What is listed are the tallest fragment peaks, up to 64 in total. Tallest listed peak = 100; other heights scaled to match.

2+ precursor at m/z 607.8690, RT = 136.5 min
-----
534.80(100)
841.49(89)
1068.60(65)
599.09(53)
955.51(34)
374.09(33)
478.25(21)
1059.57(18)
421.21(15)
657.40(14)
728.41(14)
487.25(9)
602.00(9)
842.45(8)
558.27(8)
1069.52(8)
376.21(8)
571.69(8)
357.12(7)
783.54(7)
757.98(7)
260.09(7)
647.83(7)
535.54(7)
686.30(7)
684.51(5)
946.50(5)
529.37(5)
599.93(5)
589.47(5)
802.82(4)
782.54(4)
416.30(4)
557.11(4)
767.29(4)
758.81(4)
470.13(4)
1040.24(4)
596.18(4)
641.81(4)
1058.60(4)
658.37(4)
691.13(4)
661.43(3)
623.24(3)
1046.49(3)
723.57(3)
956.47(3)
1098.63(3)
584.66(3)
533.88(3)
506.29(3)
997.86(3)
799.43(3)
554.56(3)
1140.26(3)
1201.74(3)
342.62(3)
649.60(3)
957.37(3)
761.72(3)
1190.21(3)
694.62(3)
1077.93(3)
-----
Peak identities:
  260.09 y2
  374.09 y3
  487.25 y4
  558.27 y5
  686.30 y6
  799.43 y7
  416.30 b2
  529.37 b3
  657.40 b4
  728.41 b5
  841.49 b6
  955.51 b7
  1068.60 b8
  357.12 y3-NH3
  599.09 prec-H2O^2
  658.37 b4 13C
  842.45 b6 13C
  956.47 b7 13C
  1069.52 b8 13C
Best candidate: [+229.1629]-SVLQAINLQ, 99%
Mods: a TMT 6/10/11-plex tag on the N-terminus
Formula: C51[13C]4H96N13[15N]O16
Share of listed intensity explained: 54%
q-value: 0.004
Protein: Laminin subunit beta-2 (LAMB2, P55268)
Location: 1782-1790
Protein's organism: Homo sapiens
Termini: one end was not made by the enzyme

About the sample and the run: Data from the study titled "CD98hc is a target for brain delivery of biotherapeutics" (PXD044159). The sample was obtained from Homo sapiens. Proteins were cut into peptides with trypsin. The instrument was Orbitrap Fusion, and the fragmentation method was CID. Fragment tolerance: 0.5 m/z.